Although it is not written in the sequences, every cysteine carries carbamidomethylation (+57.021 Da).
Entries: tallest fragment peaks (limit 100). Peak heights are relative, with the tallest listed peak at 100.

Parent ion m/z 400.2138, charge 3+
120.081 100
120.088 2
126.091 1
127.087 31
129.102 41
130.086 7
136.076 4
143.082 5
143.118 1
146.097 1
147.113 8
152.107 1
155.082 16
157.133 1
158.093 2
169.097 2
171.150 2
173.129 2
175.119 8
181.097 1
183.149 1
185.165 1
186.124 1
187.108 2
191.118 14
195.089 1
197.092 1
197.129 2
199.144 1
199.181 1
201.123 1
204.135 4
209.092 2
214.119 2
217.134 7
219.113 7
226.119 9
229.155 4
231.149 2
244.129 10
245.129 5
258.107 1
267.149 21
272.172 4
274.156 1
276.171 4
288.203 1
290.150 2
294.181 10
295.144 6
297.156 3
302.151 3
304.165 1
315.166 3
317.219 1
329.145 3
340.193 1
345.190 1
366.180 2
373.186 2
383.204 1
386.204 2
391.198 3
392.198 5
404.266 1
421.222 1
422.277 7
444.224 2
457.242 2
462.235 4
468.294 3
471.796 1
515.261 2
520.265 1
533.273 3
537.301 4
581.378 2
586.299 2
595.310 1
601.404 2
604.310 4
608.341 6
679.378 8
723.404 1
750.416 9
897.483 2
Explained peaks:
| m/z | ion |
|---|---|
| 147.113 | y1+ |
| 294.181 | y2+ |
| 422.277 | y3+ |
| 537.301 | y4+ |
| 608.341 | y5+ |
| 679.378 | y6+ |
| 340.193 | y6++ |
| 750.416 | y7+ |
| 897.483 | y8+ |
| 155.082 | b2+ |
| 302.151 | b3+ |
| 129.102 | y1-H2O+ |
| 130.086 | y1-NH3+ |
| 276.171 | y2-H2O+ |
| 404.266 | y3-H2O+ |
| 444.224 | b9-H2O++ |
| 127.087 | a2+ |
| 274.156 | a3+ |
| 143.082 | internal-AA |
| 191.118 | internal-FA-CO |
| 214.119 | internal-AAA |
| 217.134 | internal-PF-CO |
| 219.113 | internal-FA |
| 244.129 | internal-DK |
| 245.129 | internal-PF |
| 258.107 | internal-AAD |
| 267.149 | internal-FF-CO |
| 290.150 | internal-FAA |
| 295.144 | internal-FF |
| 315.166 | internal-ADK |
| 329.145 | internal-AAAD |
| 366.180 | internal-FFA |
| 386.204 | internal-AADK |
| 391.198 | internal-DKF |
| 392.198 | internal-PFF |
| 462.235 | internal-ADKF |
| 120.081 | imm(F) |
Matches:
  GPFFAAADKFK	confident
Modified residues: none
Formula: C59H83N13O14
Monoisotopic mass: 1197.6182 Da
Explained intensity: 78%
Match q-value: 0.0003
Species: Treponema denticola
Observed mass: 1197.620 Da
Residues the ladder does not order: G1-P2

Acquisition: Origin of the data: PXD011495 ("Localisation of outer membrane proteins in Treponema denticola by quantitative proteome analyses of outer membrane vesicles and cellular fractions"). The sample material stems from Treponema denticola ATCC 35405. Label-free proteomics of Treponema denticola outer membrane vesicles and cellular fractions to localise outer membrane proteins and lipoproteins. Whole cell samples are compared with other fractions across replicates. Proteolytic enzyme: trypsin. Which instrument and fragmentation? Q Exactive and HCD.